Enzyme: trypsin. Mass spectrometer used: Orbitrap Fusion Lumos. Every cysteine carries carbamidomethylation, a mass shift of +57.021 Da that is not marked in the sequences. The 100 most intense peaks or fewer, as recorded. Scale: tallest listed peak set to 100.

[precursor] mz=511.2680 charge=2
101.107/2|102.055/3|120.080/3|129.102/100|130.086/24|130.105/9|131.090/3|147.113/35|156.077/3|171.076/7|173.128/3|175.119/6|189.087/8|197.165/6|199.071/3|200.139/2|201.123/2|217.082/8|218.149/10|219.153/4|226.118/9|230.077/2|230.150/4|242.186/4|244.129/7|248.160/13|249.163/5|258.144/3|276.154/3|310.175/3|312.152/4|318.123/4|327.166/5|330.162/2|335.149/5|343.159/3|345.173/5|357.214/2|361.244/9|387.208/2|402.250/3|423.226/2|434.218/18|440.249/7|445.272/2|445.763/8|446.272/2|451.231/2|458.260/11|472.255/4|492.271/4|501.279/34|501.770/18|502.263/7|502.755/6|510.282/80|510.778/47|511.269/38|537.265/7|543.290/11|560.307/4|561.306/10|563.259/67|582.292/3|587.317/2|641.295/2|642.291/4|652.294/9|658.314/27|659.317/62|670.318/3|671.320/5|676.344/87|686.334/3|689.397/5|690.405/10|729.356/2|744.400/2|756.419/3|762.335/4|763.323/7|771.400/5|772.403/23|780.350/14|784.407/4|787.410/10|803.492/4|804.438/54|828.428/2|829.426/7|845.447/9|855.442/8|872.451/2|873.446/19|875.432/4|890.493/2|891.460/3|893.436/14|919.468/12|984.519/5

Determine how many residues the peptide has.
8 residues in total.

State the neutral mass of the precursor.
A neutral mass of 1020.521 Da follows from (m/z − 1.00728) × 2.

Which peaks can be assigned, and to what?
147.113 is y_1 +K; 276.154 is y_2 +E; 423.226 is y_3 +F; 537.265 is y_4 +N; 652.294 is y_5 +D; 780.350 is y_6 +Q; 893.436 is y_7 +I; 242.186 is b_2 +KI; 875.432 is b_7; 129.102 is y_1-H2O; 130.086 is y_1-NH3; 258.144 is y_2-H2O; 762.335 is y_6-H2O; 763.323 is y_6-NH3; 582.292 is b_5-NH3; 729.356 is b_6-NH3; 101.107 is a_1; 502.263 is p-H2O++; 502.755 is p-NH3++; 511.269 is p++; 102.055 is imm. E; 120.080 is imm. F; 130.105 is y_1-H2O 13C; 131.090 is y_1-NH3 13C

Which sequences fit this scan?
KIQDNFEK (near certain)

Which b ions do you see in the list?
b2 and b7.

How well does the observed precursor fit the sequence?
Theoretical m/z 511.2693; mass error -2.5 ppm.

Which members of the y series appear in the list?
y1, y2, y3, y4, y5, y6 and y7.

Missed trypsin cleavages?
1 altogether: after K1.